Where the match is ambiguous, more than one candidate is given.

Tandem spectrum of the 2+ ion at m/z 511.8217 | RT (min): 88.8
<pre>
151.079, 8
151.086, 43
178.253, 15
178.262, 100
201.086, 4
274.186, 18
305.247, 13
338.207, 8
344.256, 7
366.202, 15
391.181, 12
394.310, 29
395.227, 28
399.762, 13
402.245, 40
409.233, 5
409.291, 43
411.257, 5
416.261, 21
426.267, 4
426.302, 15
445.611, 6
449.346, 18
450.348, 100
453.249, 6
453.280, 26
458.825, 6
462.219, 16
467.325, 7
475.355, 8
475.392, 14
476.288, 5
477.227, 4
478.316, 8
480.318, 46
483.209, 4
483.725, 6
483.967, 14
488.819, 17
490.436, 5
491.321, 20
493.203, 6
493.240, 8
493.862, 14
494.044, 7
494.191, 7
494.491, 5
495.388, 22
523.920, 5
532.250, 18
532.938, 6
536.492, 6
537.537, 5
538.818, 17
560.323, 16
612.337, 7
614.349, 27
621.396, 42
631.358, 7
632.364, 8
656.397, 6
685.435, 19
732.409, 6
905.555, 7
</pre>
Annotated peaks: 274.19 -> y2 | 338.21 -> b3 | 395.23 -> b4 | 399.76 -> y7^2 | 402.25 -> y3 | 453.28 -> b8^2 | 621.40 -> b6 | 685.44 -> y6 | 905.56 -> b8
Peptide call: [Gln->pyro-Glu]-QLLGLIQRV 0.99
PTMs: cyclisation to pyroglutamate on the N-terminus
Chemical formula: C47H83N13O12
Intensity explained: 19%
Cleavages seen: 6 of 8
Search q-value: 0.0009
Protein: GTPase IMAP family member 4 (GIMAP4, Q9NUV9)
Organism: Homo sapiens
Precursor neutral mass: 1021.629 Da

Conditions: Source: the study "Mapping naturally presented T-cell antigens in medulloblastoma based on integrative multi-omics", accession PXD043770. Sample organism: Homo sapiens. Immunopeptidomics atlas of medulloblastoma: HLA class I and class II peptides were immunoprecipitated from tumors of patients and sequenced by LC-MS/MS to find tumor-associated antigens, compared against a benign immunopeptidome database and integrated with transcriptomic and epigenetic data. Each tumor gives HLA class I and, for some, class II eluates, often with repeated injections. The sample: material: brain tumor tissue; clinical group: medulloblastoma; extract: HLA class I immunoprecipitation (W6/32). Take into account that no protease digestion was applied to these peptides. Mass spectrometer: Orbitrap Fusion Lumos. Fragmentation method: CID.